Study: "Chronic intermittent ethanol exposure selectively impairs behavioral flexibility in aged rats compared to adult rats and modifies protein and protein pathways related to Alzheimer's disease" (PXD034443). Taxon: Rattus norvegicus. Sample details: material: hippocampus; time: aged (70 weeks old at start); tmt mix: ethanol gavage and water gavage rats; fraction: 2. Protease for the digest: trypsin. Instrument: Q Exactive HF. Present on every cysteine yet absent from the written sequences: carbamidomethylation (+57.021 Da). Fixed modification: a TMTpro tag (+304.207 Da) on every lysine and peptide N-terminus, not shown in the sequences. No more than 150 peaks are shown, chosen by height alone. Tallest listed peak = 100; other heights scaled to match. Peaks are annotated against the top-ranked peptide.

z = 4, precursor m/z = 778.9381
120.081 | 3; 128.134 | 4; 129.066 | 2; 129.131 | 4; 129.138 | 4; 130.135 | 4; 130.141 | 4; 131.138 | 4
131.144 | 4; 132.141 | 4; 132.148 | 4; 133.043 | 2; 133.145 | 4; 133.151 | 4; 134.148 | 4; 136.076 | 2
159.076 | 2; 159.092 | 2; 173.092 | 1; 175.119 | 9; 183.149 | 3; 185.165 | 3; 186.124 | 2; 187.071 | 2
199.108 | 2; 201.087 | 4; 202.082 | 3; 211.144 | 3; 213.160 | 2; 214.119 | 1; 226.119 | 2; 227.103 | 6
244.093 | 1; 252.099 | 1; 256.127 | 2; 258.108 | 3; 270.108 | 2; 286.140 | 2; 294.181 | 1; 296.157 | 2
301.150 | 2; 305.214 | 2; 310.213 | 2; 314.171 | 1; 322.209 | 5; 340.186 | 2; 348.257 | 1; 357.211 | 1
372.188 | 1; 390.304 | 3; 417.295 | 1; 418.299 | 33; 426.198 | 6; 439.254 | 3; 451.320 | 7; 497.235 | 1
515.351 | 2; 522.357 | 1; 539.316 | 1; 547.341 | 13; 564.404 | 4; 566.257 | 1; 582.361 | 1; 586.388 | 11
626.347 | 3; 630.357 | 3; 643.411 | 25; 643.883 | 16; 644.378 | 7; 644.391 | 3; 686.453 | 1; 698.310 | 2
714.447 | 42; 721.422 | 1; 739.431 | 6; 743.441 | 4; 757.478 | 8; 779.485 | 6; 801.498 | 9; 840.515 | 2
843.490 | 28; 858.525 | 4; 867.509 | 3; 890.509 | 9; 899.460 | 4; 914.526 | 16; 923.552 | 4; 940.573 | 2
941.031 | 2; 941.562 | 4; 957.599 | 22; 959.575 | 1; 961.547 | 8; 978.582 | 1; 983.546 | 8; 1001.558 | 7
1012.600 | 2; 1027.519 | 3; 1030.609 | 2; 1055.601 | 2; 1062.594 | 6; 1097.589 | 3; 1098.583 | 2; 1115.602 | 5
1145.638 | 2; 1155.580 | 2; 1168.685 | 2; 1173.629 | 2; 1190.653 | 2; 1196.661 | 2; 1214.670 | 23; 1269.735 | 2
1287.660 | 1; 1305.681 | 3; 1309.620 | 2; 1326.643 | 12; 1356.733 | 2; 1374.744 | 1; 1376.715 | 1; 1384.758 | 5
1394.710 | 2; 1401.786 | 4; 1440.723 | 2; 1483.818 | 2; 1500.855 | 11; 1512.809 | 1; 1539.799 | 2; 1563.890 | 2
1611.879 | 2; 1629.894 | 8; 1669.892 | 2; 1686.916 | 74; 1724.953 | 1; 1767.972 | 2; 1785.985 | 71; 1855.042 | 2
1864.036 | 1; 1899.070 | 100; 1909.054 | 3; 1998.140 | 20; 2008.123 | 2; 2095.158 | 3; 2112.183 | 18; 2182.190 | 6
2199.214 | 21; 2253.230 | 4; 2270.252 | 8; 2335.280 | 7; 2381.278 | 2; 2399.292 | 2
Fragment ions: 175.119 y1 +R | 801.498 y7 | 957.599 y8 +R | 643.883 y11(2+) +TLD | 1401.786 y12 +D | 1500.855 y13 +V | 1629.894 y14 +E | 1686.916 y15 +G | 1785.985 y16 +V | 1899.070 y17 +L | 1998.140 y18 +V | 2112.183 y19 +N | 2199.214 y20 +S | 2270.252 y21 +A | 2399.292 y22 +E | 418.299 b1 +I | 515.351 b2 +P | 586.388 b3 +A | 643.411 b4 +G | 714.447 b5 +A | 843.490 b6 +E | 914.526 b7 +A | 1001.558 b8 +S | 1115.602 b9 +N | 1214.670 b10 +V | 940.573 y8-NH3 | 1055.601 y9-NH3 | 1168.685 y10-NH3 | 1269.735 y11-NH3 | 1384.758 y12-NH3 | 1611.879 y14-H2O | 1669.892 y15-NH3 | 1767.972 y16-H2O | 941.031 y17-H2O(2+) | 2095.158 y19-NH3 | 2182.190 y20-NH3 | 2253.230 y21-NH3 | 2381.278 y22-H2O | 983.546 b8-H2O | 1097.589 b9-H2O | 1196.661 b10-H2O | 390.304 a1 | 686.453 a5 | 129.066 int AG | 159.076 int AS | 173.092 int AE-CO | 183.149 int PI-CO | 185.165 int VL-CO | 186.124 int NV-CO | 187.071 int GE | 201.087 int AE | 202.082 int SN | 211.144 int PI | 213.160 int VL | 214.119 int NV | 226.119 int PAG | 258.108 int GAE | 286.140 int VGE | 301.150 int SNV | 310.213 int PIV | 372.188 int ASNV | 426.198 int PAGAE | 497.235 int PAGAEA | 120.081 imm(F) | 305.214 tag ion | 128.134 tag reporter | 129.131 tag reporter | 129.138 tag reporter | 130.135 tag reporter | 130.141 tag reporter | 131.138 tag reporter | 131.144 tag reporter | 132.141 tag reporter | 132.148 tag reporter | 133.145 tag reporter | 133.151 tag reporter | 134.148 tag reporter | 1098.583 b9-H2O isotope
Candidates, best first:
* IPAGAEASNVLVGEVDTLDRPIVAFVR | 99%
Monoisotopic mass: 3111.7253 Da
Mass error: -0.6 ppm
Matched intensity: 77%
Cleavages seen: 19 of 26
From protein: Electroneutral sodium bicarbonate exchanger 1 (Slc4a8, Q6RVG2)
Location: 294-320
Precursor neutral mass: 3111.723 Da
Order not fixed by the main ion series: T17-D19, P21-V26